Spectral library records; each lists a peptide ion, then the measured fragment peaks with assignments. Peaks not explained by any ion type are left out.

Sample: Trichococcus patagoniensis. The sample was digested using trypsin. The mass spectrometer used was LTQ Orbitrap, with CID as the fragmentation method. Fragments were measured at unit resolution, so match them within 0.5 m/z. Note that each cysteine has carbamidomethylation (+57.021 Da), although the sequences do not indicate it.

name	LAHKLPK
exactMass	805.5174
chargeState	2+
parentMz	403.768
No.	Ion m/z	Rel. Int.	ion
1	184.82	48	b2
2	311.76	319	y5^2
3	357.10	24	y3
4	394.88	999	parent-H2O^2
5	450.22	35	b4
6	485.22	33	y4
7	563.21	97	b5
8	622.18	94	y5
//
Posterior probability: 0.95

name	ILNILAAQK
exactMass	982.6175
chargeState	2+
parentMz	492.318
No.	Ion m/z	Rel. Int.	ion
1	226.89	156	b2
2	340.99	173	b3
3	346.12	196	y3
4	530.42	401	y5
5	757.31	999	y7
//
Posterior probability: 0.90

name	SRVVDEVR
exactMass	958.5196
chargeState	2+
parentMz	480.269
No.	Ion m/z	Rel. Int.	ion
1	158.01	44	y1-NH3
2	175.20	148	y1
3	244.22	36	b2
4	274.12	656	y2
5	326.20	49	b3-NH3
6	403.23	254	y3
7	404.32	58	y3 iso1
8	442.14	43	b4
9	518.28	43	y4
10	557.25	609	b5
11	558.22	77	b5 iso1
12	617.42	39	y5
13	658.24	94	a6
14	686.23	999	b6
15	687.12	122	b6 iso1
16	716.49	83	y6
17	717.29	46	y6 iso1
18	785.25	228	b7
19	786.09	21	b7 iso1
//
Posterior probability: 0.99

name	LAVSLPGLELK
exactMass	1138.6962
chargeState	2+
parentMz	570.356
No.	Ion m/z	Rel. Int.	ion
1	478.13	115	y9^2
2	656.47	999	y6
3	751.30	161	b8
4	769.27	164	y7
5	856.23	942	y8
6	955.39	481	y9
//
Posterior probability: 0.99